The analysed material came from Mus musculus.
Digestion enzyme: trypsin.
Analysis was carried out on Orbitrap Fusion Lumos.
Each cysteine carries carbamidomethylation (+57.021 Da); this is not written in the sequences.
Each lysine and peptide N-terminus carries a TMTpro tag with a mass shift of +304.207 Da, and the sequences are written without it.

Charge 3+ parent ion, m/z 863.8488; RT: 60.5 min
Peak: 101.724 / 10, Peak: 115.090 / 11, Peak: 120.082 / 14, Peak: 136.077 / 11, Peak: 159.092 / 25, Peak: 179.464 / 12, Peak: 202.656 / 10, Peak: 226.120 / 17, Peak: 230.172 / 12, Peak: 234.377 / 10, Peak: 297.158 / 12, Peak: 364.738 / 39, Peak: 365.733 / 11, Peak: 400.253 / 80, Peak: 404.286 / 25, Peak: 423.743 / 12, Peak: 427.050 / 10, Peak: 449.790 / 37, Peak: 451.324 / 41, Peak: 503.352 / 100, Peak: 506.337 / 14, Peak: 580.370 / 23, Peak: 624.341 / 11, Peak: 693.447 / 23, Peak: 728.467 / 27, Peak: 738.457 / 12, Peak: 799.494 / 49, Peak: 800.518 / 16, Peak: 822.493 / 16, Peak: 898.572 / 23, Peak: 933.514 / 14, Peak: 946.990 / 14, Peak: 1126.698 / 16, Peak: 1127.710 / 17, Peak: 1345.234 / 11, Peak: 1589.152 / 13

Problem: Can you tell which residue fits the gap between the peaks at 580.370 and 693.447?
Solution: Peak-to-peak difference 113.077; matches leucine or isoleucine (L/I), residue mass 113.084.

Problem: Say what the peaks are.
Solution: 159.09: imm. W, 226.12: int(PQ), 297.16: int(PQA), 404.29: b1, 451.32: y1, 503.35: b2, 580.37: y2, 624.34: int(PQAVLD), 693.45: y3, 728.47: b4, 799.49: b5, 822.49: y4, 898.57: b6, 933.51: y5-NH3, 1126.70: b8, 1127.71: b8 M+1

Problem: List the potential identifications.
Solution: VVPQAVLDLLTWQELEK
ID confidence: near certain
Competing matches: n/a

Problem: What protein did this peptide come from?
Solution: E3 ubiquitin-protein ligase HECTD3 (Hectd3, Q3U487), residues 725 to 741.

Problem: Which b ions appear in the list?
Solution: b1, b2, b4, b5, b6 and b8.